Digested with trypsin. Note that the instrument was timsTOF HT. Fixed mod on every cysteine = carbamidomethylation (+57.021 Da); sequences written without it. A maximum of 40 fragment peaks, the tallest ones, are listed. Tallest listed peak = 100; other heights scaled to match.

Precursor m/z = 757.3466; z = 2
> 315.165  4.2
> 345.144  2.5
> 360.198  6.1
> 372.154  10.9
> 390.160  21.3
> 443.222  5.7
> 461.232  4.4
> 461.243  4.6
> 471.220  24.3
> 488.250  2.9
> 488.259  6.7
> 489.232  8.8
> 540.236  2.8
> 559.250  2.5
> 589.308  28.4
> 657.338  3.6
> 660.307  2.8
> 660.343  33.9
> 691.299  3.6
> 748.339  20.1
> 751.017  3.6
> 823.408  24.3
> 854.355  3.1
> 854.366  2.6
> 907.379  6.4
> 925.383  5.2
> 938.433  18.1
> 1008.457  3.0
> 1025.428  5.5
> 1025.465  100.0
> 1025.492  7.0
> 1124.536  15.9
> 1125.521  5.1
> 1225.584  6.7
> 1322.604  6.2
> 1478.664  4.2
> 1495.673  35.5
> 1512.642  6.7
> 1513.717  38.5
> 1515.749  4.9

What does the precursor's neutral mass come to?
The m/z less the proton mass (1.00728), all multiplied by 2, is 1512.679 Da.

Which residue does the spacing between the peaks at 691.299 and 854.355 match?
The observed gap, 163.056, agrees with the residue mass of tyrosine (Y), 163.063.

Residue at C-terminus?
Arginine, written R.

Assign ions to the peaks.
  1025.465 y10
  660.343 y7
  589.308 y6
  471.220 b5-H2O
  823.408 y8
  390.160 b4
  748.339 precursor-H2O++
  938.433 y9
  1124.536 y11
  372.154 b4-H2O
  489.232 b5
  1225.584 y12
  488.259 y5
  907.379 b9-H2O
  1322.604 y13-NH3
  360.198 y3
  925.383 b9
  315.165 int(NTV)
  691.299 b7
  854.355 b8

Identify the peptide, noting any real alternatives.
SSNTVSDYATGAANR 99%

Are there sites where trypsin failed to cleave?
The peptide contains none.